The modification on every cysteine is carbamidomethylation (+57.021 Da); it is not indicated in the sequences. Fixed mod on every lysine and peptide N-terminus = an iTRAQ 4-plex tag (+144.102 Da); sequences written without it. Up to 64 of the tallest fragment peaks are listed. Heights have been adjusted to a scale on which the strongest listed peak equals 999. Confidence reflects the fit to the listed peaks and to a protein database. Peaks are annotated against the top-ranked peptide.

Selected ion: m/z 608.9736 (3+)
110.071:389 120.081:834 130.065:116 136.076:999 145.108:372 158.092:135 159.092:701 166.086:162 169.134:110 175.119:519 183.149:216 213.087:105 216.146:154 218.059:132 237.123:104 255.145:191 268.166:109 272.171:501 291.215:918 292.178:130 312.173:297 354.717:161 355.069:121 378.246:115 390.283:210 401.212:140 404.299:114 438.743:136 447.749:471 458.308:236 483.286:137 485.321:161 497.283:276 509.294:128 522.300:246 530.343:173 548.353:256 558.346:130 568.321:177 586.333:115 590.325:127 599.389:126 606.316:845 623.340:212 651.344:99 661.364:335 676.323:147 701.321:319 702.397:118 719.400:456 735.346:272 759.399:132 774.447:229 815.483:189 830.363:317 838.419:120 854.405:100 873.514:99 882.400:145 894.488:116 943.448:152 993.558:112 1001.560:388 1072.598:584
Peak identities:
ion	m/z
y1 +R	175.119
y2 +P	272.171
y3 +E	401.212
y6 +GQD	701.321
y7 +E	830.363
y8 +I	943.448
b1 +F	292.178
b3 +WQ	606.316
b4 +I	719.400
y1-NH3	158.092
y2-NH3	255.145
imm. F	120.081
imm. Y	136.076
imm. W	159.092
whole tag	145.108
Top hit: FWQIYIEGQDEPR (99%)
PTMs: only the fixed ones | Calculated monoisotopic mass: 1823.8964 Da | Intensity explained: 40% | Bonds covered: 9 of 12 | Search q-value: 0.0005 | Protein match: Enhancer of mRNA-decapping protein 4 (Edc4, Q3UJB9) | Location: 323-335

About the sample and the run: Species: Mus musculus. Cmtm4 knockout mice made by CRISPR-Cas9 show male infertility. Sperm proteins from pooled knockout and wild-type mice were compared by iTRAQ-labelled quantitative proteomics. The digesting enzyme was trypsin. The instrument was Q Exactive.